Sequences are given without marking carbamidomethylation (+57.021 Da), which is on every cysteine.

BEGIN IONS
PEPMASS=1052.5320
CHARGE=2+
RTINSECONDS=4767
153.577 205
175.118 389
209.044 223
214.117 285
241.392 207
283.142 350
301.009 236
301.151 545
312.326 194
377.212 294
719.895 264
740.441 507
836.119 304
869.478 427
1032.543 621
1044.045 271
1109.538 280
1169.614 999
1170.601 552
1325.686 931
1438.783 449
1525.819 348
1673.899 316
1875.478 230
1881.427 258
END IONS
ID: VNSMFSLGVHYEHLLTTR, near certain, 99%
PTMs: none | Monoisotopic mass: 2103.0571 Da | Share of listed intensity explained: 66% | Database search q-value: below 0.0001 | Organism: Nitrospira moscoviensis
Matched peaks: 175.12 = y1, 214.12 = b2, 283.14 = b3-H2O, 301.15 = b3, 377.21 = y3, 719.90 = y12++, 740.44 = y6, 869.48 = y7, 1032.54 = y8, 1169.61 = y9, 1325.69 = y11, 1438.78 = y12, 1525.82 = y13

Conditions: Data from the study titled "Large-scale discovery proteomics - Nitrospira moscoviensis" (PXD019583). The sample originates from Nitrospira moscoviensis. Recorded for this sample: run type: fraction series; strain: M-1; genome: NZ_CP011801.1; material: cells; medium: NOB mineral salts medium with nitrite; setting: membrane bioreactor, steady state; extract: soluble protein fraction, high pH reversed-phase fractionated; fraction: high pH fraction 8. Proteins were subjected to digestion with trypsin. The data come from Q Exactive.